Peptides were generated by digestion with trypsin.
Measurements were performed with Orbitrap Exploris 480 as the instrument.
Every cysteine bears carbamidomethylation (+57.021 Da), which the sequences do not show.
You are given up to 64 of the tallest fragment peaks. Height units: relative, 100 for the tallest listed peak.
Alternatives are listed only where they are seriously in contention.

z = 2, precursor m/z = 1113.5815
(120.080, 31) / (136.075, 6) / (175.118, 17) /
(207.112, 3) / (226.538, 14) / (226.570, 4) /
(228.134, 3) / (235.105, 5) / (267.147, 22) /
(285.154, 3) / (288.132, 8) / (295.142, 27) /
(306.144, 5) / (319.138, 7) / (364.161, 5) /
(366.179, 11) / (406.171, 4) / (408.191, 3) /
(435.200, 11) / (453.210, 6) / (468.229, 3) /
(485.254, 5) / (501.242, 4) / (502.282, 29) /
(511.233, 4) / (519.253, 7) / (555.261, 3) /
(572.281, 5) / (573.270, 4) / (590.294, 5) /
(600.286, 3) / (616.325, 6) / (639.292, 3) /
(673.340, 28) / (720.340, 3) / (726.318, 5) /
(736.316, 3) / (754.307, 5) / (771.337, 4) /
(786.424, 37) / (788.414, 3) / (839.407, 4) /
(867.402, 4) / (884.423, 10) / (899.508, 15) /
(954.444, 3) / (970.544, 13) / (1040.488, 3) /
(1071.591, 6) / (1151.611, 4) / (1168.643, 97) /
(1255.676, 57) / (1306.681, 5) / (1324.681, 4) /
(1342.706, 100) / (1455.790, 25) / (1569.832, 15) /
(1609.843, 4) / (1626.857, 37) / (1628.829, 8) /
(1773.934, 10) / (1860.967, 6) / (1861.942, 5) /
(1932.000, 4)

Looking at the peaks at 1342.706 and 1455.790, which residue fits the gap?
Gap: 113.084 | Match: leucine or isoleucine (L/I) | Residue mass: 113.084

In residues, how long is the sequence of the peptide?
Length: 21 residues.

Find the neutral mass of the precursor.
2225.148 Da. Working: subtract the proton mass 1.00728 from the m/z, then multiply by 2.

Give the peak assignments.
175.118 y1 | 502.282 y4 | 616.325 y5 | 673.340 y6 | 786.424 y7 | 899.508 y8 | 970.544 y9 | 1071.591 y10 | 1168.643 y11 | 1255.676 y12 | 1342.706 y13 | 1455.790 y14 | 1569.832 y15 | 1626.857 y16 | 1773.934 y17 | 1860.967 y18 | 1932.000 y19 | 295.142 b2 | 366.179 b3 | 453.210 b4 | 771.337 b7 | 884.423 b8 | 485.254 y4-NH3 | 1151.611 y11-NH3 | 435.200 b4-H2O | 639.292 b6-H2O | 867.402 b8-NH3 | 267.147 a2 | 207.112 internal-SF-CO | 228.134 internal-NL | 235.105 internal-SF | 285.154 internal-GNL | 288.132 internal-FAS-H2O | 306.144 internal-FAS | 319.138 internal-FGN | 406.171 internal-SFGN | 120.080 imm(F)

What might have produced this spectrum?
{"FFASFGNLSSPTAILGNPMVR": "probable, 90%"}